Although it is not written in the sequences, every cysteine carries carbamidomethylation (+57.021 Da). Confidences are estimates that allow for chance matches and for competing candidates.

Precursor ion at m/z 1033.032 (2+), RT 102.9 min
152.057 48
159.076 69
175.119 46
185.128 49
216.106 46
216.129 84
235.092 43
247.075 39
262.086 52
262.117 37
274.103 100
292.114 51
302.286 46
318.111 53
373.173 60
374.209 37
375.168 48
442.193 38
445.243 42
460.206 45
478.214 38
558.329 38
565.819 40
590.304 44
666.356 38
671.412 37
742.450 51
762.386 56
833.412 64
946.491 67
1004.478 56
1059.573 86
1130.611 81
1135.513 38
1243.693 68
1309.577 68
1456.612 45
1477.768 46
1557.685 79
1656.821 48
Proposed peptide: MEKPLYALLALADSASVGTD
Assignment confidence: fairly confident, 90%
Alternative assignments: nothing close
Modified residues: none
Formula: C91H149N21O31S
Monoisotopic mass: 2064.0449 Da
Share of listed intensity explained: 44%
Cleavages seen: 9 of 19
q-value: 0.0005
Taxon: Ectocarpus siliculosus
Measured neutral mass: 2064.049 Da
Specificity: one end was not made by the enzyme
Order not shown by the fragments: M1-Y6, A12-A15, S16-V17, T19-D20
Peak assignments: y3-H2O (274.103); b9 (1059.573); b10 (1130.611); b11 (1243.693); b8 (946.491); b7 (833.412); y4-H2O (373.173); b6 (762.386); y3 (292.114); b16-H2O (1656.821); y5-H2O (460.206); y2 (235.092); int(PLYA) (445.243); b10++ (565.819); y5 (478.214); int(PLYALL) (671.412)

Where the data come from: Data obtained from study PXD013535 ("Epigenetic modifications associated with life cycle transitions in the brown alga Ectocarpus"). The sample comes from Ectocarpus siliculosus. Sample details: strain: Ec32; material: histones from isolated nuclei; extract: acid-extracted histones, SDS-PAGE gel band, protease digest. Digest: trypsin. Tandem mass spectra were obtained on Q Exactive HF-X by means of HCD fragmentation.